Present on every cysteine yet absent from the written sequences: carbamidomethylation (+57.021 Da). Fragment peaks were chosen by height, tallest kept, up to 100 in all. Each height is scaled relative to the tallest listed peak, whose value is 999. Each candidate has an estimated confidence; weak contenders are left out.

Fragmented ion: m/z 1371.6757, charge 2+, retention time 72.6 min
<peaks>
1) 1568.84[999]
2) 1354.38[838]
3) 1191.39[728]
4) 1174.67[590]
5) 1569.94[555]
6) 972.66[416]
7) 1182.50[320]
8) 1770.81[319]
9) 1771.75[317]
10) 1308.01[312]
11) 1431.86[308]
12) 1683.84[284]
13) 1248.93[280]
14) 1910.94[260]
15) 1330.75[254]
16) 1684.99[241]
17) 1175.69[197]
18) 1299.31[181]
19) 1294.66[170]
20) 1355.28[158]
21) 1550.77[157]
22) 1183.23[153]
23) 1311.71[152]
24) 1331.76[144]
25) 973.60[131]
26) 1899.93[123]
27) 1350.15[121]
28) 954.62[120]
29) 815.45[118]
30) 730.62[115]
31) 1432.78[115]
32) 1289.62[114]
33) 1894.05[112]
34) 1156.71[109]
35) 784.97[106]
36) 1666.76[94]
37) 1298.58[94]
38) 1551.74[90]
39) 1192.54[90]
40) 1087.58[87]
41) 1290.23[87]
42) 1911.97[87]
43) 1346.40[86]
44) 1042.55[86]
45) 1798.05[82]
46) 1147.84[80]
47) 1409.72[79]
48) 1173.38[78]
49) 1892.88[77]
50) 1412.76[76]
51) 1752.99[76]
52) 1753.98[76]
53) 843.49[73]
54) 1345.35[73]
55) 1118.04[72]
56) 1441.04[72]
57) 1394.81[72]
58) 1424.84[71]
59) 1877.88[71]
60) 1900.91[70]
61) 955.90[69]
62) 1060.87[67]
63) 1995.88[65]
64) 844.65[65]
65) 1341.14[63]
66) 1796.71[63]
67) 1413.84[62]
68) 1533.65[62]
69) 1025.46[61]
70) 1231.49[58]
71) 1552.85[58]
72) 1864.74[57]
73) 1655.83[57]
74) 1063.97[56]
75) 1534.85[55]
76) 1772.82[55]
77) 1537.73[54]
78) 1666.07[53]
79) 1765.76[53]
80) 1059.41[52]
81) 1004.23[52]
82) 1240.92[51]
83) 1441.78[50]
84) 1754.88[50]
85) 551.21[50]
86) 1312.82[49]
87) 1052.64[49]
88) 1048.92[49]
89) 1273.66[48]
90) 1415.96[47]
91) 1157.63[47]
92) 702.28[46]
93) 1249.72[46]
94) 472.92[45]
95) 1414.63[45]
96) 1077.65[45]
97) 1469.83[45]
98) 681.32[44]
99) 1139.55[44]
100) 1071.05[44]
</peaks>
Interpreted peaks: b6-NH3 (702.28); y8 (730.62); y16²⁺ or b14²⁺ (784.97); b7-NH3 (815.45); y9 (843.49); y10-H2O (954.62); y10 (972.66); y10 isotope (973.60); b9-NH3 (1042.55); y11 (1087.58); y12 (1174.67); y12 isotope (1175.69); y23²⁺ (1191.39); y24²⁺ (1248.93); y13 (1273.66); b11-NH3 (1294.66); b25²⁺ or y25²⁺ (1298.58); b11 (1311.71); y14 (1330.75); y14 isotope (1331.76); b12-H2O (1394.81); b12 (1412.76); y15 (1431.86); y15 isotope (1432.78); a13 (1441.78); b13 (1469.83); b14-H2O (1550.77); y16 (1568.84); y16 isotope (1569.94); b15 (1655.83); y17-NH3 (1666.76); y17 (1683.84); y17 isotope (1684.99); b16 (1770.81); b16 isotope (1771.75); y19-NH3 (1894.05); b17 (1899.93); b17 isotope (1900.91); y19 (1910.94); y19 isotope (1911.97); b18-NH3 (1995.88)
Peptide: FVDNNEINIDHTGVSDELGGQGVGKK
Assignment confidence: secure
Elemental formula: C116H184N34O43
Mass error: +4.1 ppm
Backbone bonds with an ion: 13 of 25
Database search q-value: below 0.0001
Source protein: Acetyltransferase, GNAT family protein (NWMN_2419, A0A0H3KAG0)
Organism: Staphylococcus aureus

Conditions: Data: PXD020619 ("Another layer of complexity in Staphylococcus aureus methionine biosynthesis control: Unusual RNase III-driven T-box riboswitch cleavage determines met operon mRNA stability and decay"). The sample was taken from Staphylococcus aureus subsp. aureus str. Newman. Sample conditions: strain: Newman; material: cells; medium: chemically defined medium without methionine; treatment: methionine addition after methionine deprivation; dose: 10 mM methionine; time: 240 min after methionine addition; method: Orbitrap Elite, label-free. The proteins were cleaved with trypsin. Peptides were fragmented with CID. Low-resolution MS/MS; allow 0.5 m/z on fragment masses.